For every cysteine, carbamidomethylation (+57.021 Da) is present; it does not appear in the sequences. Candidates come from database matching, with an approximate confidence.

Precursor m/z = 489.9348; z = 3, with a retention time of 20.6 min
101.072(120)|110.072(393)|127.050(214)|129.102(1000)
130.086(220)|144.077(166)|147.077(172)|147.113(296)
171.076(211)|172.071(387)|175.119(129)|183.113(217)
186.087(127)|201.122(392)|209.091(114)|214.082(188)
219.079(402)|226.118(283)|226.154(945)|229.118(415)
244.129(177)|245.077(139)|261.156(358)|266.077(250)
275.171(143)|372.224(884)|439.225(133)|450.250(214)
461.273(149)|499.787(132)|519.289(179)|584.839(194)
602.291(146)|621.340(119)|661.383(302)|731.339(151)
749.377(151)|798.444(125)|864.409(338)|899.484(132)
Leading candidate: NGQGLVTHSLTVNK
Estimated probability: 99%
PTMs: none
Error: -1.1 ppm
Bonds covered: 9 of 13
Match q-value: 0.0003
Protein: Complement C3 isoform X1 (LOC106564830, A0A1S3L7F1)
Neutral mass: 1466.783 Da
Marked peaks:
101.072(120) (Q immonium)|110.072(393) (H immonium)|127.050(214) (?)|129.102(1000) (y(1)-H2O+)
130.086(220) (y(1)-NH3+)|144.077(166) (a(2)+)|147.077(172) (?)|147.113(296) (y(1)+)
171.076(211) (?)|172.071(387) (b(2)+)|175.119(129) (?)|183.113(217) (?)
186.087(127) (?)|201.122(392) (?)|209.091(114) (?)|214.082(188) (?)
219.079(402) (?)|226.118(283) (?)|226.154(945) (?)|229.118(415) (?)
244.129(177) (y(2)-NH3+)|245.077(139) (?)|261.156(358) (y(2)+)|266.077(250) (?)
275.171(143) (?)|372.224(884) (?)|439.225(133) (?)|450.250(214) (y(8)++)
461.273(149) (y(4)+)|499.787(132) (y(9)++)|519.289(179) (?)|584.839(194) (y(11)++)
602.291(146) (?)|621.340(119) (?)|661.383(302) (y(6)+)|731.339(151) (?)
749.377(151) (?)|798.444(125) (y(7)+)|864.409(338) (?)|899.484(132) (y(8)+)

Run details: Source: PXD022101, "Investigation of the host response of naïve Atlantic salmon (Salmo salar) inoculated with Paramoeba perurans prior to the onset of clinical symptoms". Sample organism: Salmo salar. Serum diluted in Tris/SDS buffer, reduced with DTT, FASP clean-up, iodoacetamide alkylation, trypsin digestion, C18 StageTip desalting; 60 min C18 nanoLC gradient, Q Exactive data-dependent top-12 HCD, label-free. Experimental condition: material: blood serum. Digestion protease: trypsin. Note that the data were acquired on Q Exactive with HCD fragmentation.